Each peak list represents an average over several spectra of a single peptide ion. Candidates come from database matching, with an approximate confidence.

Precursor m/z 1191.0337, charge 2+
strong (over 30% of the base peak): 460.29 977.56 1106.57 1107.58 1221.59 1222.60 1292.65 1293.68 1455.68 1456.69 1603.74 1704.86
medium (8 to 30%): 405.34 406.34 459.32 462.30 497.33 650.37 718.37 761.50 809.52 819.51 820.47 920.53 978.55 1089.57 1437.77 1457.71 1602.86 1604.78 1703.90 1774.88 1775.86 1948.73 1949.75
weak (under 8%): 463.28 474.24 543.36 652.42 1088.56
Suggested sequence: VLGYSSATFYADEGTTEEPMGR
Match confidence: 0.99
Lower-ranked matches: n/a
Modified residues: none
Elemental formula: C103H153N25O38S
Explained intensity: 89%
Cleavages seen: 13 of 21
Order taken from the database: V1-Y4, P19-R22
Assignments: 405.34 a4; 460.29 y4; 650.37 a7; 718.37 y6; 761.50 b8-H2O; 819.51 y7; 820.47 y7 iso1; 920.53 y8; 977.56 y9; 978.55 y9 iso1; 1088.56 y10-H2O; 1089.57 b10 or y10-NH3; 1106.57 y10; 1107.58 y10 iso1; 1221.59 y11; 1222.60 y11 iso1; 1292.65 y12; 1293.68 y12 iso1; 1437.77 y13-H2O; 1455.68 y13; 1456.69 y13 iso1; 1602.86 y14; 1603.74 y14 iso1; 1703.90 y15; 1704.86 y15 iso1; 1774.88 y16; 1775.86 y16 iso1; 1948.73 y18; 1949.75 y18 iso1

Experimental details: The sample was obtained from Zea mays. Fragmentation: HCD. Fragment tolerance: 0.5 m/z.